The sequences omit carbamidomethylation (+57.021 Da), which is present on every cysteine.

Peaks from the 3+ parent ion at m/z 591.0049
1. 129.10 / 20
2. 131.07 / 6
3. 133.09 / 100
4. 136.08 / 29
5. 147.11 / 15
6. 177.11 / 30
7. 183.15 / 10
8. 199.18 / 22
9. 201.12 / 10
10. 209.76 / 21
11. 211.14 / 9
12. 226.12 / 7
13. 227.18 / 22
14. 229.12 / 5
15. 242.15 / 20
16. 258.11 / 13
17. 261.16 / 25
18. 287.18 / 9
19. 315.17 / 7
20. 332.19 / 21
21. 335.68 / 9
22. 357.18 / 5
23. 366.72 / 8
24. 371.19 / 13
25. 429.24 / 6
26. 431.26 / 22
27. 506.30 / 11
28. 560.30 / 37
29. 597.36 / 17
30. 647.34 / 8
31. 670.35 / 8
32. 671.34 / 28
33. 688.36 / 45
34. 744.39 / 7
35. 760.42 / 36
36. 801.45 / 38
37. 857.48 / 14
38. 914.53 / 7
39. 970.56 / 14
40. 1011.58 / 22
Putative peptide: LLLQEYPLLQEVANK
P(correct): 99%
Alternatives: nothing close
Modified residues: none | Chemical formula: C82H135N19O24 | Calculated mass: 1769.9927 Da | Share of listed intensity explained: 73% | Bond coverage: 11 of 14 | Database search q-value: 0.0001 | Organism: Synechocystis sp. | Neutral mass: 1769.993 Da
What each peak is: 688.36 [y6+], 801.45 [y7+], 560.30 [y5+], 760.42 [b6+], 136.08 [Y immonium], 671.34 [y6-NH3+], 261.16 [y2+], 431.26 [y4+], 199.18 [a2+], 227.18 [b2+], 1011.58 [y9+], 332.19 [y3+], 242.15 [internal LQ], 129.10 [y1-H2O+], 597.36 [b5+], 147.11 [y1+], 970.56 [b8+], 857.48 [b7+], 371.19 [internal LQE], 258.11 [internal QE], 506.30 [y9++], 201.12 [internal EV-CO], 183.15 [internal PL-CO], 211.14 [internal PL], 335.68 [y6-H2O++], 670.35 [y6-H2O+], 914.53 [y8+], 315.17 [y3-NH3+], 357.18 [internal QEV], 229.12 [internal EV]

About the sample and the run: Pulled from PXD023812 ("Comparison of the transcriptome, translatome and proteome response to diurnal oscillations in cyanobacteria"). Taxon: Synechocystis sp. PCC 6803 substr. GT-I. Sample details: strain: PCC 6803 substrain GT-I; material: cells; medium: BG-11; setting: turbidostat photobioreactor, artificial day-night light regime, 7% CO2. Digestion was done with trypsin. Spectra were acquired by HCD fragmentation; the instrument was Q Exactive HF.